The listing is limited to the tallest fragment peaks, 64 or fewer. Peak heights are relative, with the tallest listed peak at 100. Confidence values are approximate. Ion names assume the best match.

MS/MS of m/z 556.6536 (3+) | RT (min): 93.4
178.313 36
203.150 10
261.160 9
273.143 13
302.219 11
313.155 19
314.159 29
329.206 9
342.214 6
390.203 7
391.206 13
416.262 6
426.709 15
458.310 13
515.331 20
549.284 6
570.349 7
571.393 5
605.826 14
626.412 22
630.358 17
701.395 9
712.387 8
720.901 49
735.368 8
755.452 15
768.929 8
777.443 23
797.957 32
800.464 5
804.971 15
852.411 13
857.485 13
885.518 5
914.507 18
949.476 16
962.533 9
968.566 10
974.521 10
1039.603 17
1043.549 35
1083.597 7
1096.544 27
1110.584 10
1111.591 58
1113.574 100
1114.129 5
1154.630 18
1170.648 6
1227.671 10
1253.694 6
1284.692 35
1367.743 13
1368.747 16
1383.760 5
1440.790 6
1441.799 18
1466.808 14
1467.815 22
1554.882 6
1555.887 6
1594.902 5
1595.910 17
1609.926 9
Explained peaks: 458.310 y4, 571.393 y5, 885.518 y9, 1170.648 y12, 1383.760 y14, 626.412 z6, 755.452 z7, 968.566 z10, 1039.603 z11, 1154.630 z12, 1253.694 z13, 1367.743 z14, 1466.808 z15, 1594.902 z16, 797.957 z16 2+, 549.284 b12 2+, 605.826 b13 2+, 712.387 b15 2+, 768.929 b16 2+, 203.150 c2, 302.219 c3, 416.262 c4, 515.331 c5, 630.358 c6, 701.395 c7, 800.464 c8, 857.485 c9, 914.507 c10, 1043.549 c11, 1227.671 c13, 1284.692 c14, 1440.790 c15, 720.901 c15 2+, 777.443 c16 2+, 1368.747 z14+H, 1467.815 z15+H, 1595.910 z16+H, 1113.574 c12-H, 342.214 internal KVN
ID: GKVNVDAVGGEALGRLL 0.99
Mods: none | Chemical formula: C72H126N22O23 | Calculated mass: 1666.9366 Da | Matched intensity: 63% | Bonds covered: 16 of 16 | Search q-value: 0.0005 | Protein's organism: Homo sapiens | Neutral mass: 1666.939 Da

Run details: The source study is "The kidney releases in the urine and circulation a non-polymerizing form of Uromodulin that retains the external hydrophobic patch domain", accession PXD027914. Taxonomy: Homo sapiens. Enzyme used for proteolysis: chymotrypsin. The fragments were produced by EThcD.